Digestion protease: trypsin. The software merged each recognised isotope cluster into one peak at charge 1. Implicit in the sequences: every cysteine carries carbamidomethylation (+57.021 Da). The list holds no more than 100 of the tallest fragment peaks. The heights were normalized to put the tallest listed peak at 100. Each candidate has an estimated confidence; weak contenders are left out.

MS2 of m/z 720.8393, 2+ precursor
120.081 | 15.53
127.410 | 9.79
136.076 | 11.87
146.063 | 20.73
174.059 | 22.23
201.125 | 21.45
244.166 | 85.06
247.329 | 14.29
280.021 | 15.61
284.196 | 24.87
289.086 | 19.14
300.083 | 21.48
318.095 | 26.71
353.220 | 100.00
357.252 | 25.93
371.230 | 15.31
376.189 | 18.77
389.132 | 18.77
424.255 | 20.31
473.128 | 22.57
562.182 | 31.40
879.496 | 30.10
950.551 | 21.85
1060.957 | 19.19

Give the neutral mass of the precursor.
The calculation (m/z − 1.00728) × 2 returns 1439.664 Da.

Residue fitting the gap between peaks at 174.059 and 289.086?
With a residue mass of 115.027, aspartate (D) matches the gap of 115.027.

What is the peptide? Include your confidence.
(+42.01)-MDSDAFFVELPK, probability 0.99

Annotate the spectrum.
244.166 -> y2, 562.182 -> b5, 879.496 -> y7, 318.095 -> internal-DSD, 357.252 -> y3, 473.128 -> b4-H2O, 174.059 -> b1, 950.551 -> y8, 300.083 -> internal-DSD-H2O, 146.063 -> a1, 289.086 -> b2, 376.189 -> internal-FVE, 389.132 -> internal-DSDA, 120.081 -> immonium F

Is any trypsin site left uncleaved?
Missed cleavages: none.

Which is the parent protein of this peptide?
Adenosine deaminase-like protein (LOC113507292, A0A7E5WZS7, Trichoplusia ni), residues 2 to 13.